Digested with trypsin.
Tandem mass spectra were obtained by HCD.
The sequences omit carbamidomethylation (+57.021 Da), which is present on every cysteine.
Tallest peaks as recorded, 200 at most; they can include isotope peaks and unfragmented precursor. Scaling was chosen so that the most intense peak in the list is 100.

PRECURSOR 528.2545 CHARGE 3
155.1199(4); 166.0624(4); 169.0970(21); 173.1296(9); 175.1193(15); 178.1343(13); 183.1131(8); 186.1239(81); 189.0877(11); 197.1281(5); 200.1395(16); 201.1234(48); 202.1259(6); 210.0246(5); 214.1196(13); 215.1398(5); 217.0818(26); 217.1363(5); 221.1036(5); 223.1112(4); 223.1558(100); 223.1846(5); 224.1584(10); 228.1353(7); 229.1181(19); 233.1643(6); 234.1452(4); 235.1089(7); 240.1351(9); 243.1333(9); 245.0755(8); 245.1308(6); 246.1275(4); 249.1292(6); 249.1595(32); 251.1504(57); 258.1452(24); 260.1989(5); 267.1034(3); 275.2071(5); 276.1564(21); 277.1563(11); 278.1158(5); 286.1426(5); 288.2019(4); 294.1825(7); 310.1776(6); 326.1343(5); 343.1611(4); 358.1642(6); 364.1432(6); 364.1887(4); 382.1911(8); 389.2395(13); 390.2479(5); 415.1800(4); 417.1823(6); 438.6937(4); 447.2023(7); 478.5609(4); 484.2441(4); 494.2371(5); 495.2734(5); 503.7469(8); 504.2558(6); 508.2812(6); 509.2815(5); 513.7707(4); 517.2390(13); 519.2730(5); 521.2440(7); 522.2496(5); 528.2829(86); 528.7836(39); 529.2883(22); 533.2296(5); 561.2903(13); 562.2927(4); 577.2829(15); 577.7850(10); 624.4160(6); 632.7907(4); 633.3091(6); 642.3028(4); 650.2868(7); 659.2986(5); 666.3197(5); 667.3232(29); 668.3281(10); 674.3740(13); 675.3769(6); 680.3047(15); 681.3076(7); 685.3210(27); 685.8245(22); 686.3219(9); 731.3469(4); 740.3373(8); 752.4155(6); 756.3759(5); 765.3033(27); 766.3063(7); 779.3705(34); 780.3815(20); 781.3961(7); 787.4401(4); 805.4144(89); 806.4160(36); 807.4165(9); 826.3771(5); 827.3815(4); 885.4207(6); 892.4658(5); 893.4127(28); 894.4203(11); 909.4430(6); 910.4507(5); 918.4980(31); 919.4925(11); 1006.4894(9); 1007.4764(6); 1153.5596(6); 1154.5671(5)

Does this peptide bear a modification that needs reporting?
No.

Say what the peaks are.
276.16 -> y2+; 521.24 -> y4+; 650.29 -> y5+; 765.30 -> y6+; 893.41 -> y7+; 447.20 -> y7++; 1006.49 -> y8+; 503.75 -> y8++; 1153.56 -> y9+; 577.28 -> y9++; 685.32 -> y11++; 214.12 -> b2+; 258.15 -> y2-H2O+; 438.69 -> y7-NH3++; 632.79 -> y10-H2O++; 186.12 -> a2+; 522.25 -> y4+ 13C; 577.79 -> y9++ 13C; 685.82 -> y11++ 13C; 686.32 -> y11++ 13C2; 766.31 -> y6+ 13C; 894.42 -> y7+ 13C; 1154.57 -> y9+ 13C

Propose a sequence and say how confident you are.
- NVSEFLKDENMEK | 99%
Another precursor seems to contribute: HIMLGDLEK [z=2] - 251.15 -> b2+; 382.19 -> b3+; 389.24 -> y3+; 495.27 -> b4+; 561.29 -> y5+; 667.32 -> b6+; 674.37 -> y6+; 805.41 -> y7+; 918.50 -> y8+